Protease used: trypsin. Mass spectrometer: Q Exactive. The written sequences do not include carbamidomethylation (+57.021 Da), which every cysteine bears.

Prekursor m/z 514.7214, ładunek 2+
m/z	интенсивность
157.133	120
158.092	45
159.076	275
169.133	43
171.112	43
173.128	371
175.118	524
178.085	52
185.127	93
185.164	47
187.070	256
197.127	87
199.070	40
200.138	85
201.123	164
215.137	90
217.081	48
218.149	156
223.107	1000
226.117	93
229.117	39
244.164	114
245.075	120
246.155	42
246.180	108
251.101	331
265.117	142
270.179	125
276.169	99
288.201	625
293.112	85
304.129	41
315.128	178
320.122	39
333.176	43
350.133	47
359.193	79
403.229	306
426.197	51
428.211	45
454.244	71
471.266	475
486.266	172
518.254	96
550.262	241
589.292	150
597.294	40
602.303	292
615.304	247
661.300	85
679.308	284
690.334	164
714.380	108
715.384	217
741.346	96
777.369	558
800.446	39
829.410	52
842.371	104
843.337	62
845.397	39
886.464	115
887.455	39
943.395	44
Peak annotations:
288.201: y2
175.118: y1
403.229: y3
679.308: y5
159.076: a2
187.070: b2
615.304: y5-CH4SO
550.262: y4
486.266: y4-CH4SO
842.371: y6
661.300: y5-H2O
350.133: b3
158.092: y1-NH3
Best match: ADYEM[Oxidation]DIR (almost certain)
Formula: C42H65N11O17S; Monoisotopic mass: 1027.4281 Da; Precursor error: +0.2 ppm; Matched intensity: 32%